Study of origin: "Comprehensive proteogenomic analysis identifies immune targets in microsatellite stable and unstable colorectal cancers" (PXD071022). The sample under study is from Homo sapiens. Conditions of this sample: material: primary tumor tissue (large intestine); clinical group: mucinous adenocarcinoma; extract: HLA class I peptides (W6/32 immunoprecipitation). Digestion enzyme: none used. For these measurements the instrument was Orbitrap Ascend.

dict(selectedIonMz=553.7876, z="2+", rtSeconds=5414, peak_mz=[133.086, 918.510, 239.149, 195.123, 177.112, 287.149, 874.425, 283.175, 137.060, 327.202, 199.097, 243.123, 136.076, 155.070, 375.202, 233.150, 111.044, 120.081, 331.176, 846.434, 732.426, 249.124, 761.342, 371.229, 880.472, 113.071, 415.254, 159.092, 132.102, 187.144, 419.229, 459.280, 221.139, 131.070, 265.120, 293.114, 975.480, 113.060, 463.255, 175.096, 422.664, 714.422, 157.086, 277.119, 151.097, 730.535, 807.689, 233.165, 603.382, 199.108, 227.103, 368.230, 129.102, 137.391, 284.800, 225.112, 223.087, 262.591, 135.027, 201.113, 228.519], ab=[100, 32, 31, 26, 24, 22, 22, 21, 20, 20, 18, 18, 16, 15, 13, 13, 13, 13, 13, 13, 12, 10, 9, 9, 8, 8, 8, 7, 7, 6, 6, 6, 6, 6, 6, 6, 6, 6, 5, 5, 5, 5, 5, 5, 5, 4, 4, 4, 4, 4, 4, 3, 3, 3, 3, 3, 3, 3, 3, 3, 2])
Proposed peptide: GMWERTITI
Reliability: more likely than not
Competing matches: GMWERTLTI [less likely]
Leucine and isoleucine cannot be told apart here.
Neutral mass: 1105.561 Da
Fragment ions for the first candidate:
| m/z | ion |
|---|---|
| 132.102 | y1 |
| 159.092 | imm. W |
| 233.150 | y2 |
| 603.382 | y5 |
| 714.422 | y6-H2O |
| 732.426 | y6 |
| 761.342 | b6 |
| 846.434 | a7 |
| 874.425 | b7 |
| 918.510 | y7 |
| 975.480 | b8 |